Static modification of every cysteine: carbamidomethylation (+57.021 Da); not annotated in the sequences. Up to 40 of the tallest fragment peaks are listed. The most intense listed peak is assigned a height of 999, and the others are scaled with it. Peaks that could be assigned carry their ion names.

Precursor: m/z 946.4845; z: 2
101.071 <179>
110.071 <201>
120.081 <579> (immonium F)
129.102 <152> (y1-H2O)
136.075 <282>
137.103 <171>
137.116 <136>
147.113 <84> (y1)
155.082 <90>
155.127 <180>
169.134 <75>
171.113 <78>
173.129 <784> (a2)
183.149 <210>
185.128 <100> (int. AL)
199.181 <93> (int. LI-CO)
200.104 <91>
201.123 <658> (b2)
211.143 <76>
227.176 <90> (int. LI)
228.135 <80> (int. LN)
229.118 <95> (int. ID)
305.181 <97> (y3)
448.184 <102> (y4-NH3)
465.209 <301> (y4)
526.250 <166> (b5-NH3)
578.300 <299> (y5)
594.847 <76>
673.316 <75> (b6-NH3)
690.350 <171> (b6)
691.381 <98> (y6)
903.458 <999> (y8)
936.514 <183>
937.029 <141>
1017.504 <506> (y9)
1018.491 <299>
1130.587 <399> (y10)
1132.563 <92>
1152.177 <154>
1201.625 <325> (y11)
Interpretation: SLIDNFALNPDILCSAK at M+1
Confidence: 85%
PTMs: only the fixed ones | Backbone bonds with an ion: 10 of 16 | Measured neutral mass: 1890.954 Da (M+1 peak) | Residues whose order the peaks leave open: S1-L2, I3-F6, P10-D11, S15-A16

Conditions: The origin of the sample is Homo sapiens. Sample conditions: material: formalin-fixed paraffin-embedded tumor tissue; clinical group: diffuse large B-cell lymphoma; mixed: patient tumor and super-SILAC cell line standard; extract: tryptic peptides, strong anion exchange fractionation. enzyme=trypsin. Frag. method: HCD.